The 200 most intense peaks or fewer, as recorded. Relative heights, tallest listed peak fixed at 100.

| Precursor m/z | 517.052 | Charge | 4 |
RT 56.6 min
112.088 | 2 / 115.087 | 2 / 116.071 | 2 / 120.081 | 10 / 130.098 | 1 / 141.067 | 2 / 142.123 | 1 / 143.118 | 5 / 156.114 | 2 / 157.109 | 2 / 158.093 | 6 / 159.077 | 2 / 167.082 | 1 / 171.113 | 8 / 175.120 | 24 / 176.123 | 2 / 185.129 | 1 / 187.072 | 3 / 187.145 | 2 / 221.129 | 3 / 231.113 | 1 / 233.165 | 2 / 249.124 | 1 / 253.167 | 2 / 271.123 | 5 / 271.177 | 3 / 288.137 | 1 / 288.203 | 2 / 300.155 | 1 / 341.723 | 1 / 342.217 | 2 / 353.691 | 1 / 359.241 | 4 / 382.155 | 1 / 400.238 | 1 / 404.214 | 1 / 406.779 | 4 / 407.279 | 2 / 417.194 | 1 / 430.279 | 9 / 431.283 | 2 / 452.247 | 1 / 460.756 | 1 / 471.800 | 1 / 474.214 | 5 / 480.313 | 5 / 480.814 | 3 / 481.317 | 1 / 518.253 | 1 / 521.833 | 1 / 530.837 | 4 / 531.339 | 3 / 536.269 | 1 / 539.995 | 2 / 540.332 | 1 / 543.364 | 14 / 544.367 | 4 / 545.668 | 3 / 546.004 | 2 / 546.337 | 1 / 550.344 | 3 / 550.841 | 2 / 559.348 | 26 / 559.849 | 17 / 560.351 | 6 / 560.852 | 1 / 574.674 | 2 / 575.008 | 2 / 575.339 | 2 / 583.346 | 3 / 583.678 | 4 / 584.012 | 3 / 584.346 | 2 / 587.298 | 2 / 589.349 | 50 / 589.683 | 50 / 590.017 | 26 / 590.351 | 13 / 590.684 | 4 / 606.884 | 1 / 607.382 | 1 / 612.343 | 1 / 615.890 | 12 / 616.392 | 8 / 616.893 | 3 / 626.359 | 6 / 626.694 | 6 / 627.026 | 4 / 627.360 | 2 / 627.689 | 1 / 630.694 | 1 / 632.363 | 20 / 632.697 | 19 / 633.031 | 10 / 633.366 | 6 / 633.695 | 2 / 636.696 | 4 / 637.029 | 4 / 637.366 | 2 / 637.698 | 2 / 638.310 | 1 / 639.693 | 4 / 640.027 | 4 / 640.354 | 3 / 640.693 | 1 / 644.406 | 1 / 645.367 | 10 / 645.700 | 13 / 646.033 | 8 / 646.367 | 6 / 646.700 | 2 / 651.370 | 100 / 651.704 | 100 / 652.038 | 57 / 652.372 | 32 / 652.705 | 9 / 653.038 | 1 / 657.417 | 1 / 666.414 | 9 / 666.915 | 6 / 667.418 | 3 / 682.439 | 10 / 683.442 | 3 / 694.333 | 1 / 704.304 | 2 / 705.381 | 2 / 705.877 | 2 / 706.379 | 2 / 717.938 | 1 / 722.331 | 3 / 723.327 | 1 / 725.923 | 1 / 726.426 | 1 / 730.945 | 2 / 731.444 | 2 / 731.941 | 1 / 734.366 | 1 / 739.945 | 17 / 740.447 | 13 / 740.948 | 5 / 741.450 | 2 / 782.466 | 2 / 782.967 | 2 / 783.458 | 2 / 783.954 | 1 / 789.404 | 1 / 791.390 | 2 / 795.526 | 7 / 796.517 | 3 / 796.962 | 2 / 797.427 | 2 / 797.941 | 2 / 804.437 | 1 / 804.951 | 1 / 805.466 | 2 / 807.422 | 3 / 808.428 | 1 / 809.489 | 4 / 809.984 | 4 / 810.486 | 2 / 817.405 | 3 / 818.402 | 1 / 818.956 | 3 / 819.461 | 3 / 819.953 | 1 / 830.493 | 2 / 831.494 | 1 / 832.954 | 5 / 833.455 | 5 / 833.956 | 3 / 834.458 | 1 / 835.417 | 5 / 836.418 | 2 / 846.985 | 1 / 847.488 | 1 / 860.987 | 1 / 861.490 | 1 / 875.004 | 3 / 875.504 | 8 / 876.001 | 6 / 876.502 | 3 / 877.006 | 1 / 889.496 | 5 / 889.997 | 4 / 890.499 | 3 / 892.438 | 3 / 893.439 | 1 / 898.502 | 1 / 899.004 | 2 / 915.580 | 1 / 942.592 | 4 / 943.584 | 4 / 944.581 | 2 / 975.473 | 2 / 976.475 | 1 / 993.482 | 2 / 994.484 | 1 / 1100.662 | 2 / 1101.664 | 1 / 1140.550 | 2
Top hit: LGEMRFTLGTFLRLAALR
Assignment confidence: confident
Alternative assignments: none
Calculated monoisotopic mass: 2064.1666 Da | Share of listed intensity explained: 76% | Bond coverage: 16 of 17 | From protein: Sphingosine kinase 1 (SPHK1, Q9NYA1) | Species: Homo sapiens | Order taken from the database: L12-R13
Peak assignments: y1 175.120 | y2 288.203 | y3 359.241 | y4 430.279 | y5 543.364 | y7++ 406.779 | y8++ 480.313 | y9++ 530.837 | y10++ 559.348 | y11++ 615.890 | y12++ 666.414 | y13++ 739.945 | y14+++ 545.668 | y15+++ 589.349 | y16+++ 632.363 | y17+++ 651.370 | b2 171.113 | b3 300.155 | b5 587.298 | b6 734.366 | b7 835.417 | b16++ 889.496 | y1-H2O 157.109 | y1-NH3 158.093 | y2-NH3 271.177 | y3-NH3 342.217 | y6-NH3 682.439 | y6-NH3++ 341.723 | y7-NH3 795.526 | y8-NH3 942.592 | y8-NH3++ 471.800 | y9-H2O++ 521.833 | y10-NH3 1100.662 | y10-H2O++ 550.344 | y11-H2O++ 606.884 | y13-H2O++ 730.945 | y14-NH3++ 809.489 | y15-NH3++ 875.004 | b7-H2O 817.405 | a2 143.118 | a7 807.422 | internal GT-H2O 141.067 | internal GT 159.077 | internal LA 185.129 | internal GE 187.072 | internal FT-CO 221.129 | internal FT-H2O 231.113 | internal FT 249.124 | internal EMR 417.194 | internal GEMR 474.214 | internal MRFT 536.269 | imm(R-NH3) 112.088 | imm(F) 120.081 | y1 iso1 176.123 | y7++ iso1 407.279 | y4 iso1 431.283 | y8++ iso1 480.814 | y8++ iso2 481.317 | y9++ iso1 531.339 | y5 iso1 544.367 | y14+++ iso1 546.004 | y14+++ iso2 546.337 | y10-H2O++ iso1 550.841 | y10++ iso1 559.849 | y10++ iso2 560.351 | y10++ iso3 560.852 | y15+++ iso1 589.683 | y15+++ iso2 590.017 | y15+++ iso3 590.351 | y11-H2O++ iso1 607.382 | y11++ iso1 616.392 | y11++ iso2 616.893 | y16+++ iso1 632.697 | y16+++ iso2 633.031 | y16+++ iso3 633.366 | y17+++ iso1 651.704 | y17+++ iso2 652.038 | y17+++ iso3 652.372 | y12++ iso1 666.915 | y12++ iso2 667.418 | y6-NH3 iso1 683.442 | y13-H2O++ iso1 731.444 | y13-H2O++ iso2 731.941 | y13++ iso1 740.447 | y13++ iso2 740.948 | y13++ iso3 741.450 | a7 iso1 808.428 | y14-NH3++ iso1 809.984 | y14-NH3++ iso2 810.486 | b7-H2O iso1 818.402 | b7 iso1 836.418 | b16++ iso1 889.997 | b16++ iso2 890.499 | y10-NH3 iso1 1101.664

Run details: The material is from Homo sapiens. Digestion protease: trypsin. Peptide fragmentation: HCD.